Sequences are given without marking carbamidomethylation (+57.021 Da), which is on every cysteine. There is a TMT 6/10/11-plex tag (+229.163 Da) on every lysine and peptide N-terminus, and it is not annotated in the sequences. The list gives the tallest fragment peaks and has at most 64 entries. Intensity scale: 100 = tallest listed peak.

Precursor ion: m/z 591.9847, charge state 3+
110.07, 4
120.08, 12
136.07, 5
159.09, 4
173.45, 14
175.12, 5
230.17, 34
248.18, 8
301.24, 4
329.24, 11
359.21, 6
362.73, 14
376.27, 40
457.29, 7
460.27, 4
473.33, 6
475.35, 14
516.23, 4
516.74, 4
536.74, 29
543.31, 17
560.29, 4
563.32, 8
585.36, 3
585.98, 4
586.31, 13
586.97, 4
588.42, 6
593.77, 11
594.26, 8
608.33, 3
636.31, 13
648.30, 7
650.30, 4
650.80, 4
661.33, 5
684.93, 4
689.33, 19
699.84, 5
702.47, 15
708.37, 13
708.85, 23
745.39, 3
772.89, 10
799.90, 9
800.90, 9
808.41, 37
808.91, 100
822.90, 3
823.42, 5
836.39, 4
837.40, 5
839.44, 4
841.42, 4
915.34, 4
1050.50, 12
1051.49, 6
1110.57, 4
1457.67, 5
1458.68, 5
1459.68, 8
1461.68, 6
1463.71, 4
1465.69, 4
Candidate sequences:
1. ESNEFVDNLVK with a sodium ion in place of a proton (+21.982 Da); the site is not settled (probable)
Fragment annotation: 120.08 imm(F), 230.17 cleaved tag, 359.21 b1, 376.27 y1, 475.35 y2, 543.31 y7²⁺, 560.29 b3, 585.98 parent-H2O³⁺, 586.31 parent-NH3³⁺, 588.42 y3, 661.33 a4, 689.33 b4, 702.47 y4, 708.37 y10²⁺, 836.39 b5

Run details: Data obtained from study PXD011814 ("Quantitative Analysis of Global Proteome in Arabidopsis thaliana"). The sample comes from Arabidopsis thaliana. Conditions of this sample: material: seedling. The digesting enzyme was trypsin. Setup: Q Exactive, HCD.